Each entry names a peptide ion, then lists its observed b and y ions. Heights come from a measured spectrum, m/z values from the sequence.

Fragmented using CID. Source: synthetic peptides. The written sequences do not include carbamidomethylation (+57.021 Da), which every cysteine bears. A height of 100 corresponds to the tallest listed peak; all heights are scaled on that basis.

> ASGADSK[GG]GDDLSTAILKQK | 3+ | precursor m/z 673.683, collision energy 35
<pre>
216.098 3 <b3>
258.679 5 <y4 2+>
275.171 7 <y2>
287.135 5 <b4>
315.221 1 <y5 2+>
350.739 3 <y6 2+>
366.170 1 <b7 2+>
401.263 5 <y7 2+>
402.162 9 <b5>
403.266 12 <y3>
444.779 11 <y8 2+>
452.194 1 <b9 2+>
489.194 3 <b6>
501.321 16 <y9 2+>
509.707 4 <b10 2+>
516.350 27 <y4>
558.835 12 <y10 2+>
566.249 5 <b11 2+>
609.765 15 <b12 2+>
616.348 16 <y11 2+>
629.434 35 <y5>
644.859 77 <y12 2+>
660.289 4 <b13 2+>
695.808 4 <b14 2+>
700.472 21 <y6>
731.332 11 <b7>
752.350 5 <b15 2+>
765.928 31 <y13 2+>
788.353 3 <b8>
801.519 21 <y7>
808.892 4 <b16 2+>
809.444 96 <y14 2+>
866.957 100 <y15 2+>
872.939 4 <b17 2+>
888.551 25 <y8>
902.476 21 <y16 2+>
903.380 5 <b9>
930.987 52 <y17 2+>
936.969 13 <b18 2+>
974.503 9 <y18 2+>
1001.635 7 <y9>
1018.407 8 <b10>
1116.662 1 <y10>
1131.491 4 <b11>
1218.523 3 <b12>
1288.711 1 <y12>
</pre>

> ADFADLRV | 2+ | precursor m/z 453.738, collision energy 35
<pre>
187.071 22 <b2>
274.187 12 <y2>
334.140 30 <b3>
360.706 100 <y6 2+>
387.271 58 <y3>
395.198 47 <b7 2+>
405.177 36 <b4>
418.219 6 <y7 2+>
502.298 92 <y4>
520.204 11 <b5>
573.336 60 <y5>
633.288 7 <b6>
720.404 50 <y6>
789.389 27 <b7>
835.431 2 <y7>
</pre>

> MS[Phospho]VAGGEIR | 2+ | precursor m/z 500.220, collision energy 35
<pre>
175.119 9 <y1>
288.203 54 <y2>
299.046 17 <b2>
351.201 4 <y7 2+>
398.115 14 <b3>
417.246 8 <y3>
434.700 4 <y8 2+>
469.152 50 <b4>
474.267 24 <y4>
526.173 3 <b5>
531.289 88 <y5>
583.195 3 <b6>
602.326 100 <y6>
701.394 34 <y7>
712.237 27 <b7>
825.321 4 <b8>
868.392 14 <y8>
</pre>

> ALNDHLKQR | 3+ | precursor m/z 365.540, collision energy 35
<pre>
185.128 11 <b2>
341.211 4 <y5 2+>
398.725 3 <y6 2+>
455.746 100 <y7 2+>
512.288 15 <y8 2+>
</pre>

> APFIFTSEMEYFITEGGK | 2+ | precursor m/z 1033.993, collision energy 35
<pre>
316.166 8 <b3>
390.198 5 <y4>
429.250 12 <b4>
491.246 29 <y5>
576.318 27 <b5>
587.776 5 <y10 2+>
604.330 37 <y6>
677.366 24 <b6>
746.337 7 <y13 2+>
751.398 83 <y7>
764.398 8 <b7>
819.871 2 <y14 2+>
876.413 17 <y15 2+>
893.440 19 <b8>
914.462 69 <y8>
949.948 32 <y16 2+>
998.474 22 <y17 2+>
1043.504 53 <y9>
1153.523 34 <b10>
1174.545 83 <y10>
1303.588 51 <y11>
1316.587 25 <b11>
1390.620 86 <y12>
1463.655 20 <b12>
1491.667 100 <y13>
1576.739 25 <b13>
1638.736 88 <y14>
1751.820 20 <y15>
1806.829 5 <b15>
1898.888 3 <y16>
1920.872 8 <b17>
</pre>

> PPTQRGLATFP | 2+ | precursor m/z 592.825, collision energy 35
<pre>
263.139 10 <y2>
290.664 2 <b5 2+>
296.160 2 <b3>
364.187 3 <y3>
375.716 7 <b7 2+>
381.219 2 <y7 2+>
411.235 24 <b8 2+>
424.219 3 <b4>
435.224 4 <y4>
445.248 13 <y8 2+>
461.759 54 <b9 2+>
495.772 9 <y9 2+>
535.293 100 <b10 2+>
544.298 32 <y10 2+>
548.308 13 <y5>
580.320 15 <b5>
637.342 3 <b6>
750.426 7 <b7>
821.463 11 <b8>
922.510 10 <b9>
990.537 3 <y9>
1069.579 12 <b10>
1087.589 10 <y10>
</pre>

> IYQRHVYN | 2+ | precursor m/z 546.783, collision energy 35
<pre>
277.155 5 <b2>
296.124 32 <y2>
349.690 4 <b5 2+>
395.193 3 <y3>
399.224 36 <b6 2+>
405.213 3 <b3>
408.709 7 <y6 2+>
480.756 100 <b7 2+>
490.241 25 <y7 2+>
532.251 5 <y4>
561.314 10 <b4>
688.353 8 <y5>
698.373 21 <b5>
797.442 65 <b6>
816.411 19 <y6>
960.505 5 <b7>
979.474 2 <y7>
</pre>

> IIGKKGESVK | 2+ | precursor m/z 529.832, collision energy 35
<pre>
227.175 15 <b2>
246.181 3 <y2>
260.142 2 <y5 2+>
284.197 3 <b3>
299.208 2 <b6 2+>
324.190 1 <y6 2+>
333.213 15 <y3>
363.729 1 <b7 2+>
388.237 3 <y7 2+>
407.245 9 <b8 2+>
412.292 6 <b4>
416.748 100 <y8 2+>
456.779 12 <b9 2+>
462.256 4 <y4>
473.290 59 <y9 2+>
519.277 28 <y5>
540.387 5 <b5>
597.408 2 <b6>
647.372 41 <y6>
726.451 14 <b7>
775.467 6 <y7>
813.483 5 <b8>
832.489 98 <y8>
912.551 31 <b9>
945.573 3 <y9>
</pre>